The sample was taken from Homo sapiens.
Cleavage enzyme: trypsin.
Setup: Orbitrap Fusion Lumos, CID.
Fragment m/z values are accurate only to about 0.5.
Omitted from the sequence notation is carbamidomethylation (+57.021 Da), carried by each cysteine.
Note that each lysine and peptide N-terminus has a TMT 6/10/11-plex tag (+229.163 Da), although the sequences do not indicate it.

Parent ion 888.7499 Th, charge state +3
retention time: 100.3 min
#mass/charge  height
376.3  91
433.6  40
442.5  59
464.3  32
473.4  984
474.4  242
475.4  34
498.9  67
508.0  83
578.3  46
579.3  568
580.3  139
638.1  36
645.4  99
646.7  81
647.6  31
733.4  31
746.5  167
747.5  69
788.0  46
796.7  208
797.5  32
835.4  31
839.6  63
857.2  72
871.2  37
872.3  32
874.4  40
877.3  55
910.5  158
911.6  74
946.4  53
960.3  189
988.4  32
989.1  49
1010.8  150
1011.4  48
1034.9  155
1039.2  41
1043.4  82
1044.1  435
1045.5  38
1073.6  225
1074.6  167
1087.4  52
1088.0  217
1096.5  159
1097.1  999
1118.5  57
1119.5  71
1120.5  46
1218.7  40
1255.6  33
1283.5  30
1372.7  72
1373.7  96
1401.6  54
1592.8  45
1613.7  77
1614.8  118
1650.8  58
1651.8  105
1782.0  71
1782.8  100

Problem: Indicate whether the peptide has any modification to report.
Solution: Modifications to report: none.

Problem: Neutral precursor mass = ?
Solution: 2663.228 Da, calculated as (m/z − 1.00728) × 3.

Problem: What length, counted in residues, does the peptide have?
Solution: The peptide has 19 residues.

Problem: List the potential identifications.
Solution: AYDPYAYPSDYDMHTGDPK
Confidence: 99%

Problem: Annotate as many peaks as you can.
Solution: 376.3 [y1]; 442.5 [y6 2+]; 464.3 [b2]; 473.4 [y2]; 474.4 [y2 13C]; 508.0 [y7 2+]; 579.3 [b3]; 580.3 [b3 13C]; 645.4 [y4]; 646.7 [y9 2+]; 746.5 [y5]; 747.5 [y5 13C]; 796.7 [y12 2+]; 839.6 [b5]; 910.5 [b6]; 911.6 [b6 13C]; 960.3 [b14 2+]; 1010.8 [b15 2+]; 1034.9 [y16-NH3 2+ or y16-H2O 2+]; 1039.2 [b16 2+]; 1043.4 [y16 2+]; 1073.6 [b7]; 1074.6 [b7 13C]; 1096.5 [b17 2+]; 1372.7 [b10]; 1650.8 [b12]

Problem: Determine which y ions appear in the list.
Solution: y1, y2, y4, y5, y6, y7, y9, y12 and y16.

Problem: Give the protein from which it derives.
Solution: Eukaryotic translation initiation factor 3 subunit L (EIF3L, Q9Y262), residues 13 to 31.

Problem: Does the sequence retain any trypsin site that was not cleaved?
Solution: No missed cleavages.

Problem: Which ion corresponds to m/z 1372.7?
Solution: Ion: b10. m/z: 1372.7. Corresponds to the first 10 residues (AYDPYAYPSD), charge 1+.